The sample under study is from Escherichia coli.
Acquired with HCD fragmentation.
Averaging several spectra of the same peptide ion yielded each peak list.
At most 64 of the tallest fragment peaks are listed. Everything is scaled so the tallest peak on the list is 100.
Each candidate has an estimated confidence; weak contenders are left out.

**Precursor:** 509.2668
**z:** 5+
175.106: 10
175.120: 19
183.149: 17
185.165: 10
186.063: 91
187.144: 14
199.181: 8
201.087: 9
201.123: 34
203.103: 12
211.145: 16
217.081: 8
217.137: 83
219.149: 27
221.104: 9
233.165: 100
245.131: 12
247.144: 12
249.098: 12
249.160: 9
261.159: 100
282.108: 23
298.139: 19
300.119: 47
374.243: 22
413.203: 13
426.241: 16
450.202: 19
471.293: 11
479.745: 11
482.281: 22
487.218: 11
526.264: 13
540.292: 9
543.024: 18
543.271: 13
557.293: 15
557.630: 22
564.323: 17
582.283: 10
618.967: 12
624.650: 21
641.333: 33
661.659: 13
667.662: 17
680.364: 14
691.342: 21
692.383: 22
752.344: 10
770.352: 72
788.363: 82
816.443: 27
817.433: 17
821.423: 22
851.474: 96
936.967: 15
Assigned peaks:
564.323: y4+
692.383: y5+
821.423: y6+
479.745: y7++
557.293: y13+++
624.650: y15+++
667.662: y16+++
691.342: y17+++
261.159: b2+
374.243: b3+
471.293: b4+
233.165: a2+
298.139: int(PAE)
557.630: y13+++ iso1
Leading candidate: IFIPAESDALRLEEHEQFNRK (confidence 99%)
Chemical formula: C113H176N32O35; Cleavages seen: 10 of 20; From protein: Sensor histidine kinase RcsC (rcsC, P0DMC5); Stretches of unproven order: I1-F2, S7-D8, A9-E14, F18-K21